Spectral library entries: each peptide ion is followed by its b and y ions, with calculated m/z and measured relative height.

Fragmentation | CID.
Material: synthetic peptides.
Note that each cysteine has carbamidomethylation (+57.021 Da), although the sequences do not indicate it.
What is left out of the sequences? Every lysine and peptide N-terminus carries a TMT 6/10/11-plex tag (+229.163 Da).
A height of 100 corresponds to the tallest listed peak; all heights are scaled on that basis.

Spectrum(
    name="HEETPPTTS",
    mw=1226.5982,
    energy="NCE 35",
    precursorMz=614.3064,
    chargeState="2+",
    data={207.098: (1, "y2"), 367.229: (2, "b1"), 405.198: (5, "y4"), 412.211: (4, "b5²⁺"), 460.737: (4, "b6²⁺"), 496.272: (3, "b2"), 502.251: (99, "y5"), 511.261: (27, "b7²⁺"), 561.785: (24, "b8²⁺"), 603.298: (5, "y6"), 625.314: (8, "b3"), 726.362: (100, "b4"), 823.415: (2, "b5"), 1021.515: (7, "b7")}
)

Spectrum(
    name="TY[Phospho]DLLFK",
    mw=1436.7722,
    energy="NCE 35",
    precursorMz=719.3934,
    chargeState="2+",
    data={331.218: (4, "b1"), 375.260: (1, "y4²⁺"), 376.276: (33, "y1"), 523.344: (54, "y2"), 574.248: (3, "b2"), 636.428: (19, "y3"), 689.274: (100, "b3"), 749.512: (88, "y4"), 802.359: (23, "b4"), 864.539: (7, "y5"), 915.443: (36, "b5"), 1062.511: (29, "b6"), 1107.569: (9, "y6")}
)

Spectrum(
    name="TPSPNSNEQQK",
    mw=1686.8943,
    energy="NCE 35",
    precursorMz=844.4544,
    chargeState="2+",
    data={331.218: (26, "b1"), 376.276: (15, "y1"), 438.243: (2, "y5²⁺"), 504.334: (9, "y2"), 515.303: (13, "b3"), 587.307: (27, "y8²⁺"), 630.823: (5, "y9²⁺"), 632.393: (16, "y3"), 679.349: (38, "y10²⁺"), 726.398: (7, "b5"), 761.435: (10, "y4"), 813.430: (20, "b6"), 875.478: (4, "y5"), 927.473: (3, "b7"), 962.510: (7, "y6"), 1056.516: (8, "b8"), 1076.553: (2, "y7"), 1173.606: (32, "y8"), 1184.574: (4, "b9"), 1260.638: (3, "y9"), 1312.633: (11, "b10"), 1357.691: (100, "y10")}
)

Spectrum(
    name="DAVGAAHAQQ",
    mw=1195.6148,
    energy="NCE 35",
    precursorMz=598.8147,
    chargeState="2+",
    data={275.135: (2, "y2"), 345.197: (23, "b1"), 346.172: (8, "y3"), 416.234: (2, "b2"), 426.720: (23, "y9²⁺"), 461.751: (27, "b8²⁺"), 483.231: (8, "y4"), 515.303: (6, "b3"), 525.780: (100, "b9²⁺"), 554.268: (7, "y5"), 572.324: (11, "b4"), 625.305: (1, "y6"), 643.361: (7, "b5"), 682.327: (3, "y7"), 714.398: (23, "b6"), 781.395: (3, "y8"), 851.457: (17, "b7"), 852.432: (25, "y9"), 922.494: (17, "b8"), 1050.553: (1, "b9")}
)

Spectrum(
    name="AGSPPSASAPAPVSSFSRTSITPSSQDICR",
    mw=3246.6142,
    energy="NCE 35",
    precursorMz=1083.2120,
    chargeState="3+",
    data={335.150: (3, "y2"), 358.229: (6, "b2"), 445.261: (26, "b3"), 448.234: (32, "y3"), 542.314: (2, "b4"), 563.261: (5, "y4"), 691.319: (2, "y5"), 726.398: (6, "b6"), 760.878: (2, "y13²⁺"), 778.351: (3, "y6"), 797.435: (9, "b7"), 865.383: (6, "y7"), 877.928: (3, "y15²⁺"), 884.468: (11, "b8"), 921.444: (6, "y16²⁺"), 942.494: (11, "b18²⁺"), 955.505: (28, "b9"), 962.436: (18, "y8"), 964.960: (5, "y17²⁺"), 993.018: (5, "b19²⁺"), 1014.494: (6, "y18²⁺"), 1036.534: (9, "b20²⁺"), 1052.557: (37, "b10"), 1063.021: (49, "y19²⁺"), 1063.484: (26, "y9"), 1093.076: (8, "b21²⁺"), 1123.594: (15, "b11"), 1143.600: (17, "b22²⁺"), 1147.066: (29, "y21²⁺"), 1176.568: (5, "y10"), 1182.584: (3, "y22²⁺"), 1192.126: (2, "b23²⁺"), 1220.647: (2, "b12"), 1226.100: (8, "y23²⁺"), 1235.642: (3, "b24²⁺"), 1261.619: (14, "y24²⁺"), 1263.600: (6, "y11"), 1305.135: (6, "y25²⁺"), 1319.716: (6, "b13"), 1343.188: (3, "b26²⁺"), 1353.661: (25, "y26²⁺"), 1364.647: (8, "y12"), 1400.701: (89, "b27²⁺"), 1402.188: (100, "y27²⁺"), 1406.748: (5, "b14"), 1445.704: (17, "y28²⁺"), 1457.243: (5, "b28²⁺"), 1474.214: (31, "y29²⁺"), 1493.780: (3, "b15"), 1537.259: (23, "b29²⁺"), 1727.880: (2, "b17")}
)

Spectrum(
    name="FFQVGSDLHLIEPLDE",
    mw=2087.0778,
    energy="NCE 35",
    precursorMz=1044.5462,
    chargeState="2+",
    data={376.171: (2, "y3"), 377.239: (2, "b1"), 473.224: (29, "y4"), 524.307: (3, "b2"), 602.267: (9, "y5"), 630.832: (50, "b9²⁺"), 640.822: (1, "y11²⁺"), 652.366: (8, "b3"), 669.333: (2, "y12²⁺"), 687.374: (39, "b10²⁺"), 715.351: (4, "y6"), 718.867: (1, "y13²⁺"), 743.916: (41, "b11²⁺"), 751.434: (7, "b4"), 782.896: (4, "y14²⁺"), 808.456: (100, "b5"), 828.435: (6, "y7"), 856.964: (9, "b13²⁺"), 895.488: (4, "b6"), 913.506: (20, "b14²⁺"), 965.494: (11, "y8"), 971.020: (96, "b15²⁺"), 1010.514: (44, "b7"), 1078.578: (12, "y9"), 1123.599: (28, "b8"), 1193.605: (2, "y10"), 1260.657: (20, "b9"), 1280.637: (1, "y11"), 1337.658: (3, "y12"), 1373.741: (25, "b10"), 1436.727: (3, "y13"), 1486.826: (30, "b11"), 1564.785: (1, "y14"), 1615.868: (36, "b12"), 1711.854: (1, "y15")}
)

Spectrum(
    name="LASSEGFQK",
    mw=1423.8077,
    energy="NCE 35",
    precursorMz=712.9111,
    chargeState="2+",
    data={343.254: (54, "b1"), 376.276: (49, "y1"), 414.291: (45, "b2"), 501.323: (31, "b3"), 504.334: (31, "y2"), 541.788: (1, "y8²⁺"), 588.355: (27, "b4"), 651.403: (20, "y3"), 708.424: (4, "y4"), 717.398: (13, "b5"), 774.419: (22, "b6"), 837.467: (28, "y5"), 921.488: (24, "b7"), 924.499: (44, "y6"), 1011.531: (66, "y7"), 1049.547: (31, "b8"), 1082.568: (100, "y8")}
)

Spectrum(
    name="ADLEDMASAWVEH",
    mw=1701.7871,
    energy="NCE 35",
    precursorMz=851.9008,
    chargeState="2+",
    data={285.119: (8, "y2"), 301.207: (3, "b1"), 384.188: (15, "y3"), 416.234: (19, "b2"), 523.224: (26, "y9²⁺"), 529.318: (4, "b3"), 570.267: (19, "y4"), 641.304: (8, "y5"), 658.361: (16, "b4"), 728.336: (12, "y6"), 773.388: (92, "b5"), 799.373: (6, "y7"), 904.428: (23, "b6"), 930.414: (31, "y8"), 975.465: (41, "b7"), 1045.441: (6, "y9"), 1062.497: (24, "b8"), 1133.535: (95, "b9"), 1174.483: (3, "y10"), 1287.567: (13, "y11"), 1319.614: (61, "b10"), 1402.594: (2, "y12"), 1418.682: (82, "b11"), 1547.725: (100, "b12")}
)

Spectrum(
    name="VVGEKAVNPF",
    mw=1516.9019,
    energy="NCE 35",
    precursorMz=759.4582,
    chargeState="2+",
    data={263.139: (3, "y2"), 329.239: (5, "b1"), 377.182: (1, "y3"), 428.307: (3, "b2"), 486.318: (5, "b5²⁺"), 521.837: (15, "b6²⁺"), 571.371: (25, "b7²⁺"), 614.371: (8, "b4"), 628.392: (100, "b8²⁺"), 676.919: (7, "b9²⁺"), 904.545: (3, "y6"), 971.629: (2, "b5"), 1042.666: (3, "b6"), 1090.609: (5, "y8"), 1141.734: (6, "b7"), 1189.678: (6, "y9"), 1255.777: (5, "b8")}
)

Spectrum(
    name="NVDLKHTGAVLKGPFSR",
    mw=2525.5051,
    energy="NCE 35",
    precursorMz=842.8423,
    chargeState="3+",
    data={344.213: (9, "b1"), 443.282: (7, "b2"), 460.779: (3, "y6²⁺"), 506.272: (4, "y4"), 514.829: (14, "b5²⁺"), 517.321: (3, "y7²⁺"), 558.308: (51, "b3"), 563.294: (15, "y5"), 583.358: (12, "b6²⁺"), 602.374: (2, "y9²⁺"), 630.885: (7, "y10²⁺"), 633.882: (5, "b7²⁺"), 662.393: (8, "b8²⁺"), 671.393: (9, "b4"), 681.409: (9, "y11²⁺"), 697.911: (14, "b9²⁺"), 747.446: (15, "b10²⁺"), 749.938: (9, "y12²⁺"), 803.988: (15, "b11²⁺"), 920.552: (7, "y6"), 928.567: (9, "y13²⁺"), 982.617: (16, "b12²⁺"), 985.109: (100, "y14²⁺"), 1011.127: (5, "b13²⁺"), 1028.651: (7, "b5"), 1033.636: (17, "y7"), 1042.623: (12, "y15²⁺"), 1059.654: (3, "b14²⁺"), 1092.157: (16, "y16²⁺"), 1132.704: (8, "y8"), 1165.709: (2, "b6"), 1176.704: (34, "b16²⁺"), 1203.741: (4, "y9"), 1260.763: (16, "y10"), 1361.810: (9, "y11"), 1394.816: (2, "b9"), 1493.884: (2, "b10"), 1498.869: (7, "y12"), 1606.968: (1, "b11")}
)

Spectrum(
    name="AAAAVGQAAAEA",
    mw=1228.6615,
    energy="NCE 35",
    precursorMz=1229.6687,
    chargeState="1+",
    data={372.244: (6, "b2"), 443.282: (16, "b3"), 514.319: (32, "b4"), 613.387: (41, "b5"), 670.409: (14, "b6"), 798.467: (46, "b7"), 869.504: (58, "b8"), 940.541: (66, "b9"), 1011.578: (57, "b10"), 1140.621: (100, "b11")}
)